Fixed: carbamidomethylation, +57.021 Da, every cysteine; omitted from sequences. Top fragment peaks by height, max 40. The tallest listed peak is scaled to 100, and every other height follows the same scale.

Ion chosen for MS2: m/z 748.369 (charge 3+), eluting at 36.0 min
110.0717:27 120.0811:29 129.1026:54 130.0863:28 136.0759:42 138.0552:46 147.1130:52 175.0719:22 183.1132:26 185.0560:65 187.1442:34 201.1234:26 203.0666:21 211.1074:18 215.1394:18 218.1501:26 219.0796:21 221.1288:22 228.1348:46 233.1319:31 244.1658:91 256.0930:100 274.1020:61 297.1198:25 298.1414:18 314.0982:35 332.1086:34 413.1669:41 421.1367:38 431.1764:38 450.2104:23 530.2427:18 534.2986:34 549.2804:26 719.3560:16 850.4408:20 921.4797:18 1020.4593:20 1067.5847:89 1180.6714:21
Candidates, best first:
* DSAM(ox)IDDTVVIPSHQVSTLAK | 0.90
PTMs: oxidation on M4; Formula: C95H159N25O35S; Bonds covered: 7 of 20; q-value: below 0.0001; Organism: Felis catus; Order taken from the database: D1-S2, I5-V10, P12-L19
Fragment ions:
110.0717	imm(H)
129.1026	y1-H2O+
130.0863	y1-NH3+
147.1130	y1+
175.0719	a2+
185.0560	b2-H2O+
187.1442	int. TL-CO
201.1234	y2-NH3+
203.0666	b2+
215.1394	int. TL
218.1501	y2+
219.0796	int. AM(ox)
228.1348	int. QV
256.0930	b3-H2O+
274.1020	b3+
314.0982	int. DDT-H2O
332.1086	int. DDT
421.1367	b4+
431.1764	int. DDTV
450.2104	int. PSHQ
534.2986	y10++
549.2804	int. PSHQV
1067.5847	y10+
1180.6714	y11+

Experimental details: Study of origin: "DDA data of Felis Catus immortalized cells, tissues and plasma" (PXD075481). Taxon: Felis catus. Digestion of the proteins employed trypsin. Acquisition details: instrument Q Exactive HF, fragmentation HCD.